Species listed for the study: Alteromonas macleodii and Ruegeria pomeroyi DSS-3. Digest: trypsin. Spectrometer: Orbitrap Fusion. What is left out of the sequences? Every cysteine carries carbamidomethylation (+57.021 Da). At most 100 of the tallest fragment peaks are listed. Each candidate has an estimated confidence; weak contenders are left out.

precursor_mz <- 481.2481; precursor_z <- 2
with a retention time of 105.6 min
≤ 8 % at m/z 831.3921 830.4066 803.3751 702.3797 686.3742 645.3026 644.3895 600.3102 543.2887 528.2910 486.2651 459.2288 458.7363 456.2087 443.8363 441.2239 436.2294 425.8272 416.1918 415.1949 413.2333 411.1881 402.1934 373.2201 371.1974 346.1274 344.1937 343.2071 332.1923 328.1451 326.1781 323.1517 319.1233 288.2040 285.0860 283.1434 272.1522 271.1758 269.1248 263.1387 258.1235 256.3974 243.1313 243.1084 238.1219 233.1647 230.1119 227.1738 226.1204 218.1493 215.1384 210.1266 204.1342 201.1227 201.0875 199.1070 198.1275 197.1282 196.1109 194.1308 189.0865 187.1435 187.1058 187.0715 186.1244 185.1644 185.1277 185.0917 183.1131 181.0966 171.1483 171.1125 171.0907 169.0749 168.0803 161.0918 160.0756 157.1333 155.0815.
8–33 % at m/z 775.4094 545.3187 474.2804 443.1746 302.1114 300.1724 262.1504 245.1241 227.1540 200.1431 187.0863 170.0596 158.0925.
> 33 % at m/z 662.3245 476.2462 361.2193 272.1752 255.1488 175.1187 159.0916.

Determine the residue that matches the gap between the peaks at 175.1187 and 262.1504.
For a gap of 87.0317, the match is serine (S), with residue mass 87.0320.

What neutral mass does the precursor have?
960.482 Da, the result of (m/z minus 1.00728) times 2.

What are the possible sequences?
WLWDVSR (confidence 0.99)

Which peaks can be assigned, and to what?
* 662.3245 = y5
* 159.0916 = imm. W
* 272.1752 = a2
* 361.2193 = y3
* 476.2462 = y4
* 175.1187 = y1
* 775.4094 = y6
* 262.1504 = y2
* 245.1241 = y2-NH3
* 302.1114 = WD internal
* 300.1724 = b2
* 158.0925 = y1-NH3
* 323.1517 = y5-NH3++
* 415.1949 = LWD internal
* 343.2071 = y3-H2O
* 645.3026 = y5-NH3
* 187.1058 = VS internal
* 344.1937 = y3-NH3
* 230.1119 = y4-NH3++

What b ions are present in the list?
b2.

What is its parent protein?
Oxidoreductase, molybdopterin-binding protein (SPO2389, Q5LQU6, Ruegeria pomeroyi), residues 540 to 546.

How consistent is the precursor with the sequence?
The error is -0.1 ppm, given a calculated m/z of 481.2482.

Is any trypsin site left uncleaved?
No.